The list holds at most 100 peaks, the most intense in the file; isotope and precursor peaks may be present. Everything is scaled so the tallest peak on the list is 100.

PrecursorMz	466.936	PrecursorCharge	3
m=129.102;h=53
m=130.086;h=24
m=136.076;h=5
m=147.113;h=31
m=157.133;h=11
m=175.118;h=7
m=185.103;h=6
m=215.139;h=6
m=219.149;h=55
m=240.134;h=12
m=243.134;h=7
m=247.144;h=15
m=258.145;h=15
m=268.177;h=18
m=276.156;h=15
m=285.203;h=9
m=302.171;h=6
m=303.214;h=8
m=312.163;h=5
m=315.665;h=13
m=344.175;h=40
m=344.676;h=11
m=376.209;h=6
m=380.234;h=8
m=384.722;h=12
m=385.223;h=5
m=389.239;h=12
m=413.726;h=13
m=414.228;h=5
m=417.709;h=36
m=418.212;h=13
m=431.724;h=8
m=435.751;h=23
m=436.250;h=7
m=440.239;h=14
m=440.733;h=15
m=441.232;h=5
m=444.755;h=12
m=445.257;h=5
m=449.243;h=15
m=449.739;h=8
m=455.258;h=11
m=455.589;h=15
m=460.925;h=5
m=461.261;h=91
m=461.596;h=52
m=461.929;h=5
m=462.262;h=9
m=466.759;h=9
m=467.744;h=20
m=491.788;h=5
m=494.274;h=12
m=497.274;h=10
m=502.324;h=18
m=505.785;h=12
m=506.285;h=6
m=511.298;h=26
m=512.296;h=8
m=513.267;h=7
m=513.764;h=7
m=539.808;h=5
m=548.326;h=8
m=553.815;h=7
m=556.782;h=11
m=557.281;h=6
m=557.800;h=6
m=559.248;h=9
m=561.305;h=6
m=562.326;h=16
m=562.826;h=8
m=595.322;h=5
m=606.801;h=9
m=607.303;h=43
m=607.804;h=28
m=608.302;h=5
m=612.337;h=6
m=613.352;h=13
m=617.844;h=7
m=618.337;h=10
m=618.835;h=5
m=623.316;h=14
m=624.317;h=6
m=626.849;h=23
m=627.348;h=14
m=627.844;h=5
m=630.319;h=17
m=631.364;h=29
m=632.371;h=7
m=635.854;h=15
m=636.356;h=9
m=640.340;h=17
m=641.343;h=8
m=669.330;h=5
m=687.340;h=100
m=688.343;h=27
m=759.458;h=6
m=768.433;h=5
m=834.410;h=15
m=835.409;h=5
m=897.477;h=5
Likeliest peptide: KRPEEKELLEK
Assignment confidence: confident, 99%
Modified residues: none | Elemental formula: C61H107N17O20 | Monoisotopic mass: 1397.7878 Da | Share of listed intensity explained: 55% | Source protein: Aminoglycoside phosphotransferase domain-containing protein (CLOSTASPAR_00705, C0CUL3) | Location: 231-241 | Taxon: [Clostridium] asparagiforme | Observed mass: 1397.786 Da | Stretches of unproven order: P3-E4
Identified fragments:
* 129.102 = y(1)-H2O+
* 130.086 = y(1)-NH3+
* 147.113 = y(1)+
* 215.139 = EL-CO internal
* 243.134 = EL internal
* 247.144 = b(4)-H2O++
* 258.145 = y(2)-H2O+
* 268.177 = b(2)-NH3+
* 276.156 = y(2)+
* 285.203 = b(2)+
* 312.163 = b(5)-NH3++
* 376.209 = b(6)-NH3++
* 380.234 = y(6)++
* 384.722 = b(6)++
* 385.223 = b(6)++ isotope
* 389.239 = y(3)+
* 435.751 = y(7)-H2O++
* 436.250 = y(7)-H2O++ isotope
* 440.239 = b(7)-H2O++
* 440.733 = b(7)-NH3++
* 441.232 = b(7)-NH3++ isotope
* 444.755 = y(7)++
* 445.257 = y(7)++ isotope
* 449.243 = b(7)++
* 461.261 = precursor-NH3+++
* 461.596 = precursor-NH3+++ isotope
* 461.929 = precursor-NH3+++ 2nd isotope
* 494.274 = b(4)-NH3+
* 497.274 = b(8)-NH3++
* 502.324 = y(4)+
* 505.785 = b(8)++
* 506.285 = b(8)++ isotope
* 511.298 = b(4)+
* 512.296 = b(4)+ isotope
* 553.815 = b(9)-NH3++
* 557.800 = y(9)++
* 562.326 = b(9)++
* 562.826 = b(9)++ isotope
* 613.352 = y(5)-H2O+
* 617.844 = b(10)-H2O++
* 618.337 = b(10)-NH3++
* 618.835 = b(10)-NH3++ isotope
* 623.316 = b(5)-NH3+
* 624.317 = b(5)-NH3+ isotope
* 626.849 = b(10)++
* 627.348 = b(10)++ isotope
* 627.844 = b(10)++ 2nd isotope
* 631.364 = y(5)+
* 632.371 = y(5)+ isotope
* 635.854 = y(10)++
* 636.356 = y(10)++ isotope
* 640.340 = b(5)+
* 641.343 = b(5)+ isotope
* 759.458 = y(6)+
* 768.433 = b(6)+
* 897.477 = b(7)+

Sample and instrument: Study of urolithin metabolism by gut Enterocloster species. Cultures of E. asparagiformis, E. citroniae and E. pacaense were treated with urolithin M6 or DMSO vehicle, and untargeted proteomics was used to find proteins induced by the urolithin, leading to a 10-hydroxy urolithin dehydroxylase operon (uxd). Sample conditions: material: cell lysate; treatment: vehicle (DMSO); time: 4 h. The digesting enzyme was trypsin. Which instrument? Orbitrap Fusion.